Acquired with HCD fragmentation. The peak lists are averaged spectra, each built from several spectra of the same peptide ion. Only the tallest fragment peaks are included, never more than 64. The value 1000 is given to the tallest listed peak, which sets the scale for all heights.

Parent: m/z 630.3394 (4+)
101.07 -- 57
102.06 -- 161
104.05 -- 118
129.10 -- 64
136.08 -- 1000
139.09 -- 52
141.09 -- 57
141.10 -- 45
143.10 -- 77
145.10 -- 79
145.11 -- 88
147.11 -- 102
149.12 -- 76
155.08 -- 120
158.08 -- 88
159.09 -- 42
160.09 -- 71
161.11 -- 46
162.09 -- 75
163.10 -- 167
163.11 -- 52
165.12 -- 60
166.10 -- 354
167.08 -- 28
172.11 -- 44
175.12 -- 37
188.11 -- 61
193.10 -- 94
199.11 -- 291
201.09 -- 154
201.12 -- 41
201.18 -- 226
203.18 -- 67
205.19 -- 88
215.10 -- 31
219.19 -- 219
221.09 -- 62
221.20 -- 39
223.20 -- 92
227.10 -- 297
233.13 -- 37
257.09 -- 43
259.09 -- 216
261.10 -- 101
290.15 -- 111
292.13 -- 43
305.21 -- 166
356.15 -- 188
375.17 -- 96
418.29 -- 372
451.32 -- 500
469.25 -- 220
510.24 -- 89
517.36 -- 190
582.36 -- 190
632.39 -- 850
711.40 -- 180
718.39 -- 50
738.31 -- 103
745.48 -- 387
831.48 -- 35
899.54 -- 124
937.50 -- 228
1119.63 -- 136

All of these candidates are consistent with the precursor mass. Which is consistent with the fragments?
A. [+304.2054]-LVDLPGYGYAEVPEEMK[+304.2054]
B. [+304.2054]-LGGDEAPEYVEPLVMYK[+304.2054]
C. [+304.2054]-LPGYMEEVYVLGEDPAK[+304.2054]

A
Looking at matched b and y ions, we get 11 for A, 2 for B and 2 for C.

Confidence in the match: 99%
Peak assignments: E immonium = 102.06; M immonium = 104.05; Y immonium = 136.08; int PG = 155.08; int GY-28 = 193.10; int PE-28 = 199.11; int AE = 201.09; int VD = 215.10; int GY = 221.09; int PE = 227.10; int EE = 259.09; int GYA = 292.13; cleaved tag = 305.21; int PEE = 356.15; int PGYG = 375.17; b(1) = 418.29; y(1) = 451.32; y(5)^2 = 469.25; b(2) = 517.36; y(2) = 582.36; b(3) = 632.39; y(3) = 711.40; b(4) = 745.48; b(6) = 899.54; y(5) = 937.50; b(8) = 1119.63